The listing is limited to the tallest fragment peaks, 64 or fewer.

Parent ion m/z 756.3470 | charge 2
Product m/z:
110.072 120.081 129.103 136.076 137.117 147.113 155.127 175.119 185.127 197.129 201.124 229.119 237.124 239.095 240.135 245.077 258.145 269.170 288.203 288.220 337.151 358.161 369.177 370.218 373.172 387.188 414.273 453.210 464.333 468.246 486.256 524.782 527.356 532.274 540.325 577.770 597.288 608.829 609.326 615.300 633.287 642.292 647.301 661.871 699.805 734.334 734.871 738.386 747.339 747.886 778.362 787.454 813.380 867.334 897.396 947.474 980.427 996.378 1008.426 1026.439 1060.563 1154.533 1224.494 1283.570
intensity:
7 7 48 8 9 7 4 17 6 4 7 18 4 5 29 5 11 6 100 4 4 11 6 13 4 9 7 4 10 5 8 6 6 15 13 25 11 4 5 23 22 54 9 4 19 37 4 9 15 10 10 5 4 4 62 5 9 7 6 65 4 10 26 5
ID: LDEKEYSDEDLR
Match confidence: confident, 99%
Modifications: none; Monoisotopic mass: 1510.6787 Da; Error: +0.5 ppm; Matched intensity: 74%; Bonds covered: 10 of 11; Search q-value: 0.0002; Source protein: LD38433p (Dmel\CG5112, Q9VBQ5); Position in protein: 107-118; Precursor neutral mass: 1510.679 Da
Assigned peaks:
136.076 → immonium Y
175.119 → y1
201.124 → a2
229.119 → b2
240.135 → internal EK-H2O
245.077 → internal DE
258.145 → internal EK
288.203 → y2
358.161 → b3
369.177 → internal EKE-H2O
373.172 → internal DEK
387.188 → internal EKE
468.246 → b4-H2O
486.256 → b4
532.274 → y4
577.770 → y9 2+
597.288 → b5-H2O
615.300 → b5
633.287 → y10-H2O 2+
642.292 → y10 2+
647.301 → y5
699.805 → y11 2+
734.334 → y6
747.339 → parent-H2O 2+
778.362 → b6
897.396 → y7
980.427 → b8
1008.426 → y8-H2O
1026.439 → y8
1154.533 → y9
1224.494 → b10
1283.570 → y10

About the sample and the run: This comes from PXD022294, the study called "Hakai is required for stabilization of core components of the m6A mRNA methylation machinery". This sample is of Drosophila melanogaster origin. The sample: strain: S2R+; material: cells; silac mix: Hakai knockdown (heavy) vs lacZ control knockdown (light), forward. The protease used was trypsin. The mass spectrometer used was Q Exactive Plus, with HCD as the fragmentation method.